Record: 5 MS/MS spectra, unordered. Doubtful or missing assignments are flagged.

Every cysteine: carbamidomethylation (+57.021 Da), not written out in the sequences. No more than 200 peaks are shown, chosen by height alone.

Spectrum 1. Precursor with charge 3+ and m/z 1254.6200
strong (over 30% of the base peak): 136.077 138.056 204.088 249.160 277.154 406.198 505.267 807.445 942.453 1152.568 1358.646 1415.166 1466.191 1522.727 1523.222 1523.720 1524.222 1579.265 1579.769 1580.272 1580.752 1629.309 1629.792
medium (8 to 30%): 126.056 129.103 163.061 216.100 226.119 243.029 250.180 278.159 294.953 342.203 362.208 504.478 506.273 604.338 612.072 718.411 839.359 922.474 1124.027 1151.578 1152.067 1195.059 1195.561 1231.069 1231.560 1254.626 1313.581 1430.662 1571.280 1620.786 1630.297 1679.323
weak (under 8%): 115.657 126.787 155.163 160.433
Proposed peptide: YLEVVLNTLQQASQAQVDKSDYDMVDYLNELR isolated at M+1 90%
Elemental formula: C164H258N42O57S | Bonds covered: 12 of 31 | Neutral mass: 3760.838 Da (M+1 peak) | Residues the ladder does not order: Y1-L2, N7-T8, Q10-A12, S13-D21, Y22-D23, M24-V25, Y27-R32
Peak annotations: imm(Y) at 136.077, internal NT at 216.100, a2 at 249.160, b2 at 277.154, b2 isotope at 278.159, internal LEV at 342.203, b3 at 406.198, b4 at 505.267, b4 isotope at 506.273, b5 at 604.338, y6 at 807.445, y7 at 922.474, y9 at 1152.568, y20++ at 1195.059, y20++ isotope at 1195.561, y23++ at 1358.646, y24++ at 1415.166, y11 at 1430.662, y26++ at 1522.727, y26++ isotope at 1523.222, y26++ 2nd isotope at 1523.720, y26++ 3rd isotope at 1524.222, y27++ at 1579.265, y27++ isotope at 1579.769, y27++ 2nd isotope at 1580.272

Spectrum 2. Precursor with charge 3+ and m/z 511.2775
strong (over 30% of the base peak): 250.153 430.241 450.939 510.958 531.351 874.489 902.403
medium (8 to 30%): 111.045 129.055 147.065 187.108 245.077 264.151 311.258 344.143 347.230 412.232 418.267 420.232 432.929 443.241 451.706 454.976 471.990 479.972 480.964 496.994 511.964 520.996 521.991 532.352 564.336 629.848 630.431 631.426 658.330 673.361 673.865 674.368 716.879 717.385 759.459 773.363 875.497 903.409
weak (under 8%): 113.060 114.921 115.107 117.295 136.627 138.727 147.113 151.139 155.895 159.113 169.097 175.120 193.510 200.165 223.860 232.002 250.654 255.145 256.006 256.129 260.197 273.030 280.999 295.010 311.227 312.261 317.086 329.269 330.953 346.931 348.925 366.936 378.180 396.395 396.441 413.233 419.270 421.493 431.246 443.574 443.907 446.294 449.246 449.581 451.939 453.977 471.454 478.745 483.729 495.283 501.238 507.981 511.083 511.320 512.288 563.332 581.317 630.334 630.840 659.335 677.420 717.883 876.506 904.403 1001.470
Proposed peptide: RVSSPMDEVLASLK 99%
Elemental formula: C65H114N18O22S | Bonds covered: 10 of 13 | Neutral mass: 1530.811 Da | Residues the ladder does not order: R1-S4
Peak annotations: y1 at 147.113, b5-H2O++ at 255.145, y2 at 260.197, b5++ at 264.151, internal DEV at 344.143, y3 at 347.230, b7-H2O++ at 378.180, b4-H2O at 412.232, b4-H2O isotope at 413.233, y4 at 418.267, y4 isotope at 419.270, b4 at 430.241, b4 isotope at 431.246, b8++ at 451.706, b9++ at 501.238, y5 at 531.351, y5 isotope at 532.352, b6 at 658.330, b6 isotope at 659.335, y7 at 759.459, b7 at 773.363, y8 at 874.489, y8 isotope at 875.497, y8 2nd isotope at 876.506, b8 at 902.403, b8 isotope at 903.409, b9 at 1001.470

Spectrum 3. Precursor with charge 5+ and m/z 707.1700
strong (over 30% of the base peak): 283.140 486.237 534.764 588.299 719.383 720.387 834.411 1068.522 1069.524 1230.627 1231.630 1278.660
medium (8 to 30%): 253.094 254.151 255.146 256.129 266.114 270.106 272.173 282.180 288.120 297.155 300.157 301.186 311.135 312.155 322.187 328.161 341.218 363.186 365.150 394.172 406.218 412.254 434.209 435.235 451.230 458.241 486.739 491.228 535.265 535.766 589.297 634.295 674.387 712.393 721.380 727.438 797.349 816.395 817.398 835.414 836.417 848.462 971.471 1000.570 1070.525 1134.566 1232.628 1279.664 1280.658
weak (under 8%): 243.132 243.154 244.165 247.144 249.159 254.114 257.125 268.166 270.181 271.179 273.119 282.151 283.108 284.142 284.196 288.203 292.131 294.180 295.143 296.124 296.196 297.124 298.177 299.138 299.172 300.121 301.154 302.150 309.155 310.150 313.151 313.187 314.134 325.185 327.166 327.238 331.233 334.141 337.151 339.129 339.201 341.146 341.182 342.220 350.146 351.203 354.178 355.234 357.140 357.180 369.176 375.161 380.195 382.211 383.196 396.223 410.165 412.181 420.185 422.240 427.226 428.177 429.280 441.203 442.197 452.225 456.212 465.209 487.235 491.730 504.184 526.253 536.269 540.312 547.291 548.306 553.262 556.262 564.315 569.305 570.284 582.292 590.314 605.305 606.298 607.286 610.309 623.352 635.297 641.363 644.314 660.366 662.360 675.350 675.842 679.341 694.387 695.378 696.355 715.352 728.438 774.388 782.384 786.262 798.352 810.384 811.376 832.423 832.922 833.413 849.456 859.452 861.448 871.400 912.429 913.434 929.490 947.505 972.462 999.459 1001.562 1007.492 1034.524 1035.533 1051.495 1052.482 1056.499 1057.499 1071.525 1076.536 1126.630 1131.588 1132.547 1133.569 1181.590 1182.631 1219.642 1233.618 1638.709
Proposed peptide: VIQAQTAFSANPANPAILSEASAPIPHDGNLYPR isolated at M+1 80%
Neutral mass: 3530.814 Da (M+1 peak)
Peak annotations: y2-NH3 at 255.146, internal SAP at 256.129, internal SEA-H2O at 270.106, y2 at 272.173, internal SAN at 273.119, internal PAI at 282.180, internal ANP at 283.140, internal ANP isotope at 284.142, internal SEA at 288.120, internal IQA at 313.187, internal ASAP at 327.166, internal QAQ at 328.161, b3 at 341.218, b3 isotope at 342.220, internal PHD at 350.146, internal ANPA at 354.178, internal PANP at 380.195, internal NPAI at 396.223, b4 at 412.254, internal FSAN at 420.185, y3 at 435.235, internal PANPA at 451.230, y8++ at 486.237, y8++ isotope at 486.739, y9-NH3++ at 526.253, y9++ at 534.764, y9++ isotope at 535.265, y9++ 2nd isotope at 535.766, y9++ 3rd isotope at 536.269, b5 at 540.312, internal PANPAI at 564.315, b6-H2O at 623.352, internal PHDGNL at 634.295, internal PHDGNL isotope at 635.297, b6 at 641.363, y5 at 662.360, y12++ at 675.350, b7-H2O at 694.387, b7-NH3 at 695.378, b7 at 712.393, y6 at 719.383, y6 isotope at 720.387, y7-H2O at 816.395, y7-H2O isotope at 817.398, y7 at 834.411, y7 isotope at 835.414, y7 2nd isotope at 836.417, y8 at 971.471, y9-NH3 at 1051.495, y9 at 1068.522, y9 isotope at 1069.524, y9 2nd isotope at 1070.525, y9 3rd isotope at 1071.525, b11 at 1131.588, y11 at 1278.660, y11 isotope at 1279.664, y11 2nd isotope at 1280.658

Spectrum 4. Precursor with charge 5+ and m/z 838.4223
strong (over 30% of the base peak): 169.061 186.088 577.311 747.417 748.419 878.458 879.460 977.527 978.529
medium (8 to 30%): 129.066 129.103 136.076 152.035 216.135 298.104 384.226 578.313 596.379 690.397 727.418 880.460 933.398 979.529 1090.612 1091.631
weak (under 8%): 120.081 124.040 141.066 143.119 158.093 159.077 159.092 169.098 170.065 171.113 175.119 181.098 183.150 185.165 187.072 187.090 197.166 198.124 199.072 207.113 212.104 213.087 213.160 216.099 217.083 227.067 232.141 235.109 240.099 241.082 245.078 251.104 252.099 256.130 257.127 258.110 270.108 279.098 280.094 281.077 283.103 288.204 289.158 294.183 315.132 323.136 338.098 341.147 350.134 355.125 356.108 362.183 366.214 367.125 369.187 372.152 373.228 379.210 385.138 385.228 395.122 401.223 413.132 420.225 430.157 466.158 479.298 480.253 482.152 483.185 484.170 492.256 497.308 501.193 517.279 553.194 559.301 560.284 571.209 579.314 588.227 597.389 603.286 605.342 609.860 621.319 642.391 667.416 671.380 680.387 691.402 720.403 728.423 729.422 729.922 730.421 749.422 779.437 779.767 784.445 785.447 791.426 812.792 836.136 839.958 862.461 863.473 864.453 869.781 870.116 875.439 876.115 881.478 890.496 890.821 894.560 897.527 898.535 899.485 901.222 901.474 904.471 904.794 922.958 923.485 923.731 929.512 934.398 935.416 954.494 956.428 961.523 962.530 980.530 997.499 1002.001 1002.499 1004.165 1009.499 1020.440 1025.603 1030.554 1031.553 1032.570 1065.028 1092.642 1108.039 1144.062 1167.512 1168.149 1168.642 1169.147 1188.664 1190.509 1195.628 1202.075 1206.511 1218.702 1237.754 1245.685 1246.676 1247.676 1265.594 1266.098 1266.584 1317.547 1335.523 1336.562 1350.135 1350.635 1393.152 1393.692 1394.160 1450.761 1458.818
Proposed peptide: GQEDASPDRFSNTDYAVGYMLRLGAPASKLVMGIPTFGR 90%
Elemental formula: C184H287N51O57S2 | Bonds covered: 18 of 38 | Neutral mass: 4187.075 Da | Residues the ladder does not order: G1-Q2, P7-S11, N12-V17, G18-S28
Peak annotations: imm(F) at 120.081, internal GA at 129.066, imm(Y) at 136.076, internal AS-H2O at 141.066, internal AV-CO at 143.119, a2 at 158.093, internal AS at 159.077, b2-NH3 at 169.061, internal AP at 169.098, b2-NH3 isotope at 170.065, internal AV at 171.113, y1 at 175.119, internal LV-CO at 185.165, b2 at 186.088, internal DA at 187.072, b2 isotope at 187.090, internal SK-H2O at 198.124, internal TD-H2O at 199.072, internal FS-CO at 207.113, internal PD at 213.087, internal LV at 213.160, internal NT at 216.099, internal SK at 216.135, internal TD at 217.083, internal ED-H2O at 227.067, y2 at 232.141, internal FS at 235.109, internal QE-H2O at 240.099, internal ED at 245.078, internal DY-CO at 251.104, internal ASP at 256.130, internal QE at 258.110, internal DY at 279.098, y5++ at 289.158, b3-NH3 at 298.104, b3 at 315.132, internal DYA at 350.134, y3-NH3 at 362.183, internal PDR at 369.187, y3 at 379.210, internal PASK at 384.226, internal PASK isotope at 385.228, internal LVMG at 401.223, b4-NH3 at 413.132, b4 at 430.157, y4 at 480.253, b5-H2O at 483.185, b5-NH3 at 484.170, internal PASKL at 497.308, b5 at 501.193, y5-H2O at 559.301, y5-NH3 at 560.284, y5 at 577.311, y5 isotope at 578.313, y5 2nd isotope at 579.314, b6 at 588.227, internal PASKLV at 596.379, internal PDRFS at 603.286, y11++ at 609.860, y6 at 690.397, y6 isotope at 691.402, y7 at 747.417, y7 isotope at 748.419, y7 2nd isotope at 749.422, y8 at 878.458, y8 isotope at 879.460, y8 2nd isotope at 880.460, y9 at 977.527, y9 isotope at 978.529, y9 2nd isotope at 979.529, y9 3rd isotope at 980.530, y10 at 1090.612, y22++ at 1168.149, y22++ isotope at 1168.642, y22++ 2nd isotope at 1169.147, b11 at 1190.509, y11 at 1218.702

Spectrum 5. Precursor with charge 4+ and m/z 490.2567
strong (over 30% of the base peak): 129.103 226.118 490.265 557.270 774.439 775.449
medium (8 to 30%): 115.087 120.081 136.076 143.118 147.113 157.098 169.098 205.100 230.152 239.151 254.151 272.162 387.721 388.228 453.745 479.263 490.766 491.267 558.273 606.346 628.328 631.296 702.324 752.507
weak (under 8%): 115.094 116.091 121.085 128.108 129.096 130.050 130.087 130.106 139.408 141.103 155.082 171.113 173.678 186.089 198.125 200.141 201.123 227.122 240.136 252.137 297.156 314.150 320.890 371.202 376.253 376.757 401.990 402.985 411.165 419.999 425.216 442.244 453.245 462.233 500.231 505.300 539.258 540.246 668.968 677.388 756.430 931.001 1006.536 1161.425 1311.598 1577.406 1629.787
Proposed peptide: KQNADPQAVTMPATETKK 99%
Elemental formula: C82H140N24O29S | Bonds covered: 11 of 17 | Neutral mass: 1956.998 Da | Residues the ladder does not order: K1-N3, P6-V9, T16-K17
Peak annotations: b2-H2O++ at 120.081, y1-H2O at 129.103, y1-NH3 at 130.087, y1-H2O isotope at 130.106, internal PA-CO at 141.103, internal AV-CO at 143.118, y1 at 147.113, internal PA at 169.098, internal AV at 171.113, internal NA at 186.089, internal PQ-CO at 198.125, internal VT at 201.123, internal PQ at 226.118, internal PQ isotope at 227.122, internal TK at 230.152, b2-H2O at 239.151, b2-NH3 at 240.136, internal AVT-H2O at 254.151, internal AVT at 272.162, internal PQA at 297.156, internal QNA at 314.150, b3 at 371.202, y3 at 376.253, y7++ at 387.721, b4-NH3 at 425.216, b4 at 442.244, y8++ at 453.245, y4 at 505.300, b5-H2O at 539.258, b5-NH3 at 540.246, b5 at 557.270, b5 isotope at 558.273, y5 at 606.346, internal PATETK at 628.328, y6 at 677.388, y7-H2O at 756.430, y7 at 774.439, y7 isotope at 775.449, y9 at 1006.536

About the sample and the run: The sample was obtained from Homo sapiens. Enzyme used for proteolysis: trypsin. Note that fragmentation was by HCD.